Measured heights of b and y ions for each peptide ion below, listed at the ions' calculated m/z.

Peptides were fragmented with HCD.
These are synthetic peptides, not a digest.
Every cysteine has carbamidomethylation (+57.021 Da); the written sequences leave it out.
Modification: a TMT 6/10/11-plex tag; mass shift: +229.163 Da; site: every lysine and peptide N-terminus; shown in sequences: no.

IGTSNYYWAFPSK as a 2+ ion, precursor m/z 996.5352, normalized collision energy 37
343.254: 20 "b1", 376.276: 29 "y1", 400.276: 10 "b2", 463.308: 8 "y2", 501.323: 11 "b3",
560.361: 100 "y3", 588.355: 8 "b4", 702.398: 30 "b5", 707.429: 33 "y4", 778.466: 17 "y5",
865.462: 32 "b6", 964.545: 12 "y6", 1028.525: 34 "b7", 1127.609: 5 "y7", 1214.604: 17 "b8",
1285.641: 19 "b9", 1290.672: 2 "y8", 1404.715: 5 "y9", 1432.710: 8 "b10", 1649.816: 2 "y12"

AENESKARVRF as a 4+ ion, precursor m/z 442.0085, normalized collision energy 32
301.207: 33 "b1", 364.900: 100 "y7³⁺", 421.256: 17 "y3", 430.250: 67 "b2", 445.928: 50 "y9³⁺",
488.942: 33 "y10³⁺", 544.293: 67 "b3", 673.335: 50 "b4"

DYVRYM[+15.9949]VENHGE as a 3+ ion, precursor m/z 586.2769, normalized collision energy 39
148.060: 47 "y1", 205.082: 61 "y2", 342.141: 75 "y3", 345.197: 100 "b1", 382.219: 86 "b4²⁺",
456.184: 11 "y4", 463.750: 25 "b5²⁺", 508.260: 72 "b2", 537.268: 28 "b6²⁺", 585.226: 6 "y5",
586.802: 11 "b7²⁺", 607.329: 31 "b3", 651.323: 44 "b8²⁺", 684.295: 6 "y6", 708.345: 92 "b9²⁺",
763.430: 3 "b4"

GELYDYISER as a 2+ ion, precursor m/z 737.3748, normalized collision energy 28
175.119: 43 "y1", 287.192: 5 "b1", 304.162: 4 "y2", 391.194: 5 "y3", 416.234: 19 "b2",
504.278: 2 "y4", 529.318: 10 "b3", 667.341: 100 "y5", 692.382: 8 "b4", 782.368: 5 "y6",
807.409: 85 "b5", 970.472: 12 "b6", 1058.515: 7 "y8", 1083.556: 12 "b7", 1187.558: 2 "y9",
1299.631: 11 "b9"

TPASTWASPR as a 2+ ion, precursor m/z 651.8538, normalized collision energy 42
175.119: 49 "y1", 272.172: 43 "y2", 331.218: 100 "b1", 359.204: 13 "y3", 430.241: 12 "y4",
499.308: 16 "b3", 586.340: 20 "b4", 616.320: 16 "y5", 687.387: 40 "b5", 717.368: 9 "y6",
804.400: 10 "y7", 873.467: 12 "b6", 875.437: 11 "y8", 944.504: 10 "b7", 972.490: 82 "y9",
1031.536: 6 "b8"

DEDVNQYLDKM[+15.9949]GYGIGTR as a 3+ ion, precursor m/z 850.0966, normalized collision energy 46
175.119: 34 "y1", 276.167: 4 "y2", 333.188: 7 "y3", 345.197: 36 "b1", 474.240: 20 "b2",
503.294: 6 "y5", 589.267: 100 "b3", 666.357: 4 "y6", 688.335: 18 "b4", 723.378: 9 "y7",
802.378: 14 "b5", 930.437: 10 "b6", 1093.500: 2 "b7", 1206.584: 1 "b8", 1321.611: 2 "b9"

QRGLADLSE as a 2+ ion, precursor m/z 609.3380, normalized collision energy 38
148.060: 6 "y1", 235.092: 13 "y2", 342.721: 1 "b4²⁺", 358.229: 2 "b1", 378.240: 3 "b5²⁺",
435.753: 100 "b6²⁺", 492.295: 9 "b7²⁺", 514.330: 2 "b2", 535.811: 11 "b8²⁺", 755.473: 1 "b5",
860.447: 1 "y8", 870.500: 11 "b6", 983.584: 2 "b7"

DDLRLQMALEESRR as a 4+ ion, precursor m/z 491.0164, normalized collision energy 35
175.119: 16 "y1", 209.630: 19 "y3²⁺", 274.151: 9 "y4²⁺", 338.672: 1 "y5²⁺", 345.197: 11 "b1",
365.208: 2 "b4²⁺", 395.214: 1 "y6²⁺", 418.252: 1 "y3", 421.750: 1 "b5²⁺", 430.733: 2 "y7²⁺",
460.224: 58 "b2", 485.780: 8 "b6²⁺", 496.253: 7 "y8²⁺", 501.280: 100 "y12³⁺", 539.623: 4 "y13³⁺",
551.300: 7 "b7²⁺", 560.282: 4 "y9²⁺", 573.308: 4 "b3", 586.818: 9 "b8²⁺", 596.315: 2 "b13³⁺",
616.824: 8 "y10²⁺", 643.360: 5 "b9²⁺", 676.337: 1 "y5", 707.882: 5 "b10²⁺", 772.403: 5 "b11²⁺"

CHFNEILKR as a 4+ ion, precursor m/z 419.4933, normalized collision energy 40
175.119: 68 "y1", 264.134: 16 "b2²⁺", 266.692: 3 "y2²⁺", 323.234: 12 "y3²⁺", 337.668: 5 "b3²⁺",
379.776: 19 "y4²⁺", 390.201: 100 "b1", 394.689: 14 "b4²⁺", 444.297: 15 "y5²⁺", 459.210: 7 "b5²⁺",
501.319: 36 "y6²⁺", 527.260: 66 "b2", 532.377: 1 "y2", 574.853: 18 "y7²⁺", 643.383: 5 "y8²⁺",
645.461: 3 "y3", 674.328: 3 "b3", 758.545: 2 "y4", 917.414: 1 "b5"